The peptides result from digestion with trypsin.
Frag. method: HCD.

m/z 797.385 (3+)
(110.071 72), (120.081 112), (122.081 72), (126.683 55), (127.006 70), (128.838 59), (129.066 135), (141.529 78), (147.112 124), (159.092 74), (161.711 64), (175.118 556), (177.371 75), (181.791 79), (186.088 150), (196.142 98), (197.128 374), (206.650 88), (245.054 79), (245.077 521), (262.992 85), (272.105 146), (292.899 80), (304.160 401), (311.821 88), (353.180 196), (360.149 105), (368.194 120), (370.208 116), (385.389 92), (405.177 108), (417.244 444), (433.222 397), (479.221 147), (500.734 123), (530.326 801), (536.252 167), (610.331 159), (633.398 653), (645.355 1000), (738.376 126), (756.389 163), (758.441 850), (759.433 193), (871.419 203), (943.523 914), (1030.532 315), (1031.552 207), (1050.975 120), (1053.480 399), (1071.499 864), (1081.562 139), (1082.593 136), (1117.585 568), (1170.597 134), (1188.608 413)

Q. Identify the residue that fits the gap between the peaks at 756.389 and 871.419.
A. Between the peaks lies a gap of 115.030, matching aspartate (D), for which the residue mass is 115.027.

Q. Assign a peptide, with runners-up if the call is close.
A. QLQGSIEDEAMASSGQIDLLER
P(correct): 99%

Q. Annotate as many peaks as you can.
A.
175.118  y1
186.088  int QG
245.077  int ED
304.160  y2
353.180  b3-NH3
360.149  int SSGQ
370.208  b3
417.244  y3
530.326  y4
610.331  b6-NH3
645.355  y5
738.376  b7-H2O
756.389  b7
758.441  y6
871.419  b8
943.523  y8
1030.532  y9
1053.480  b10-H2O
1071.499  b10
1117.585  y10
1170.597  y11-H2O
1188.608  y11

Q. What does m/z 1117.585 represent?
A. Ion y10 is the peak at m/z 1117.585: the last 10 residues (SSGQIDLLER), charge 1+.

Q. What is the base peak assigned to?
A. The m/z 645.355 peak is y5, meaning the last 5 residues (DLLER), charge 1+.

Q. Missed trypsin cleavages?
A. No missed sites.